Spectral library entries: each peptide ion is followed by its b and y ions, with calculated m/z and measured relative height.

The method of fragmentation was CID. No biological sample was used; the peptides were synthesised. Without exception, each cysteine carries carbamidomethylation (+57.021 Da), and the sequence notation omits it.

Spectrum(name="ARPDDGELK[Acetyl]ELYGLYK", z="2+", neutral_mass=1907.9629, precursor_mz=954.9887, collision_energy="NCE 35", MZ=np.array([310.176, 325.198, 423.260, 427.704, 440.225, 480.282, 512.757, 528.292, 555.252, 577.278, 584.834, 612.274, 633.820, 643.345, 649.356, 715.352, 735.380, 741.316, 743.862, 756.429, 792.893, 800.404, 841.420, 854.400, 881.936, 885.472, 919.470, 1024.506, 1055.577, 1153.548, 1168.661, 1266.632, 1297.704, 1354.725, 1429.696, 1469.752, 1486.717, 1599.801, 1681.832, 1762.865]), height=np.array([11, 1, 5, 1, 29, 25, 3, 2, 80, 10, 4, 4, 9, 25, 1, 6, 6, 18, 26, 27, 1, 18, 11, 12, 10, 18, 4, 25, 9, 43, 16, 42, 2, 100, 44, 32, 23, 55, 22, 19]), ann=["y2", "b3", "y3", "b8++", "b4", "y4", "b9++", "y8++", "b5", "b10++", "y9++", "b6", "b11++", "y5", "y10++", "b12++", "y12++", "b7", "b13++", "y6", "y13++", "b14++", "y14++", "b8", "b15++", "y7", "y15++", "b9", "y8", "b10", "y9", "b11", "y10", "y11", "b12", "y12", "b13", "b14", "y14", "b15"])

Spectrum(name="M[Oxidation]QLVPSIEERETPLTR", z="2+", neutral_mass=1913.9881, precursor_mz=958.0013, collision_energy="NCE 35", MZ=np.array([276.101, 389.185, 486.303, 488.254, 501.272, 565.794, 585.307, 587.351, 600.308, 622.336, 664.829, 672.339, 714.378, 715.353, 716.394, 763.880, 785.423, 820.422, 870.945, 872.495, 884.484, 914.465, 1001.537, 1043.508, 1130.580, 1199.609, 1243.664, 1328.651, 1330.696, 1427.749, 1429.699, 1526.752, 1639.836, 1740.884]), height=np.array([4, 39, 35, 20, 17, 4, 2, 87, 4, 11, 7, 9, 100, 7, 35, 37, 4, 39, 15, 87, 37, 35, 78, 17, 7, 17, 4, 54, 7, 50, 28, 7, 9, 22]), ann=["b2", "b3", "y4", "b4", "y8++", "y9++", "b5", "y5", "b10++", "y10++", "b11++", "b6", "y12++", "b12++", "y6", "b13++", "b7", "b14++", "b15++", "y7", "y15++", "b8", "y8", "b9", "y9", "b10", "y10", "b11", "y11", "y12", "b12", "b13", "b14", "b15"])

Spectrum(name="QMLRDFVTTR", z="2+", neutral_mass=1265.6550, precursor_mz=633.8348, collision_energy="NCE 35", MZ=np.array([260.106, 276.167, 312.179, 322.663, 369.693, 373.190, 377.214, 396.197, 445.731, 447.743, 476.283, 496.255, 504.285, 529.292, 546.779, 569.805, 623.351, 644.318, 738.378, 791.387, 890.455, 894.479, 991.503, 1007.563, 1092.551, 1138.604]), height=np.array([4, 6, 2, 3, 5, 7, 12, 2, 9, 9, 15, 5, 13, 15, 12, 19, 100, 61, 32, 14, 22, 2, 16, 1, 14, 5]), ann=["b2", "y2", "y5++", "b5++", "y6++", "b3", "y3", "b6++", "b7++", "y7++", "y4", "b8++", "y8++", "b4", "b9++", "y9++", "y5", "b5", "y6", "b6", "b7", "y7", "b8", "y8", "b9", "y9"])

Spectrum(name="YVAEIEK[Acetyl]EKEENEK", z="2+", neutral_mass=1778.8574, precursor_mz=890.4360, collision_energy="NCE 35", MZ=np.array([263.139, 276.155, 334.176, 390.198, 438.229, 463.219, 502.750, 519.241, 538.267, 576.303, 631.319, 648.284, 659.330, 705.345, 723.852, 759.370, 776.378, 808.904, 817.383, 875.451, 905.421, 1004.494, 1075.527, 1132.589, 1204.569, 1261.631, 1317.653, 1390.674, 1446.696, 1504.717, 1517.733, 1616.801, 1633.759]), height=np.array([4, 5, 10, 14, 2, 9, 9, 21, 9, 16, 3, 55, 29, 10, 20, 100, 50, 10, 20, 14, 28, 27, 50, 2, 55, 7, 39, 28, 12, 6, 13, 2, 8]), ann=["b2", "y2", "b3", "y3", "b7++", "b4", "b8++", "y4", "y8++", "b5", "b10++", "y5", "y10++", "b6", "y11++", "y12++", "y6", "y13++", "b13++", "b7", "y7", "b8", "y8", "b9", "y9", "b10", "y10", "b11", "y11", "b12", "y12", "y13", "b13"])

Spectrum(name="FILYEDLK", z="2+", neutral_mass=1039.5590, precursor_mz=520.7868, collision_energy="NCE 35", MZ=np.array([260.197, 261.160, 374.244, 375.224, 504.266, 667.330, 780.414, 781.377, 893.498, 894.461]), height=np.array([3, 32, 8, 3, 5, 22, 100, 47, 1, 2]), ann=["y2", "b2", "b3", "y3", "y4", "y5", "y6", "b6", "y7", "b7"])